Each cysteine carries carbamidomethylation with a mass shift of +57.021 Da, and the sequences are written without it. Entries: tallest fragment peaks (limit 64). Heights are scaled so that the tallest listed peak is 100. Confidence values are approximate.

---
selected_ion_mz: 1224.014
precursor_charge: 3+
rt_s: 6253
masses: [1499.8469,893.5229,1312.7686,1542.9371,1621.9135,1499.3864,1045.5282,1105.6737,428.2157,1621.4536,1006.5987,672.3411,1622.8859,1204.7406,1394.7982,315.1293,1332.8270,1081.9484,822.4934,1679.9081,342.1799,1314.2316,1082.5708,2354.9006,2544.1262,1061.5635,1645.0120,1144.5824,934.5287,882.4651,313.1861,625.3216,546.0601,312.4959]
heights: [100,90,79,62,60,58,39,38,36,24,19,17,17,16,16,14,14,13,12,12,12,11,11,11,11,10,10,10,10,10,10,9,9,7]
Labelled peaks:
| m/z | ion |
|---|---|
| 893.5229 | y8 |
| 1006.5987 | y9 +L |
| 1105.6737 | y10 +V |
| 1204.7406 | y11 +V |
| 1542.9371 | y14 +PLQ |
| 822.4934 | y15^2 +T |
| 1312.7686 | y24^2 |
| 313.1861 | b3 +LAQ |
| 428.2157 | b4 +D |
| 672.3411 | b6 +PF |
| 882.4651 | b8 +PL |
| 1045.5282 | b9 +Y |
| 315.1293 | int. AQD |
| 342.1799 | int. PFP |
| 625.3216 | int. PGEVLE |
ID: LAQDPFPLYPGEVLEKDITPLQVVLPNTALHLK picked at isotope +1 0.90
Modified residues: none
Formula: C172H274N40O48
Share of listed intensity explained: 53%
From protein: Major vault protein (MVP, Q14764)
Residues: 92-124
Neutral mass: 3669.020 Da (M+1 peak)
Residues the ladder does not order: L1-Q3, P5-F6, P7-L8, P10-I18, P20-Q22, P26-K33

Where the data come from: Organism of origin: Homo sapiens. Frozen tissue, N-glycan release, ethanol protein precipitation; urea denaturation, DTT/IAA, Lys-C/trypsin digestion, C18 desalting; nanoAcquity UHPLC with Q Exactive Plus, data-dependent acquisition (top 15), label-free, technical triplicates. Conditions of this sample: material: lung tissue; clinical group: lung adenocarcinoma tumor; method: nanoLC-MS/MS, Q Exactive Plus, data-dependent, label-free. Digestion protease: trypsin. The method of fragmentation was HCD.